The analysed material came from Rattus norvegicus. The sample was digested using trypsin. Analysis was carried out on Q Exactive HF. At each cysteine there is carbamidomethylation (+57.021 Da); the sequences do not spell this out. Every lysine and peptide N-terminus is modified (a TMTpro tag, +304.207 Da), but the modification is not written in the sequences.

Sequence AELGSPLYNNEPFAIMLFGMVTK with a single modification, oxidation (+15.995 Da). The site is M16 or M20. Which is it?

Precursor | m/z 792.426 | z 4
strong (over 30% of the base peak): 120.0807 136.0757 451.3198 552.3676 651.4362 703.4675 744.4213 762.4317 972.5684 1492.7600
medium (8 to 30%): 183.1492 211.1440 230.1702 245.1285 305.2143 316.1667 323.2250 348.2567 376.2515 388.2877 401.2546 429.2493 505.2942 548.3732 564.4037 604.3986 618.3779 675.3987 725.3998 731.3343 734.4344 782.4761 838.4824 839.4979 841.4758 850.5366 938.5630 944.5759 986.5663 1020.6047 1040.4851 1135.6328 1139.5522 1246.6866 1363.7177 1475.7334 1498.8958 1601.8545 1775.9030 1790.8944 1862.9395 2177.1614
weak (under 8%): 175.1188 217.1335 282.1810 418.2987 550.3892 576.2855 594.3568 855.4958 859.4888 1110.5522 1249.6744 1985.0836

M16 fits y4+ at 782.4761, y5+ at 839.4979 and y6+ at 986.5663; the alternative, M20, fails to. AELGSPLYNNEPFAIM[+15.9949]LFGMVTK, modified at M16.

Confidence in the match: firm
Marked peaks:
ion	m/z
F immonium	120.0807
Y immonium	136.0757
int(PL-CO)	183.1492
int(PL)	211.1440
int(PF-CO)	217.1335
int(PF)	245.1285
cleaved tag	305.2143
int(PFA)	316.1667
a1+	348.2567
b1+	376.2515
int(PFAI)	429.2493
y1+	451.3198
b2+	505.2942
y2+	552.3676
int(PFAIM[+15.9949])	576.2855
b3+	618.3779
y3+	651.4362
b4+	675.3987
int(PLYNNE)	731.3343
a5+	734.4344
b5-H2O+	744.4213
b5+	762.4317
y4+	782.4761
y5+	839.4979
b6-H2O+	841.4758
b6+	859.4888
a7+	944.5759
b7+	972.5684
y6+	986.5663
b8+	1135.6328
y8+	1246.6866
b9+	1249.6744
b10+	1363.7177
b11-NH3+	1475.7334
b11+	1492.7600
b14-NH3+	1790.8944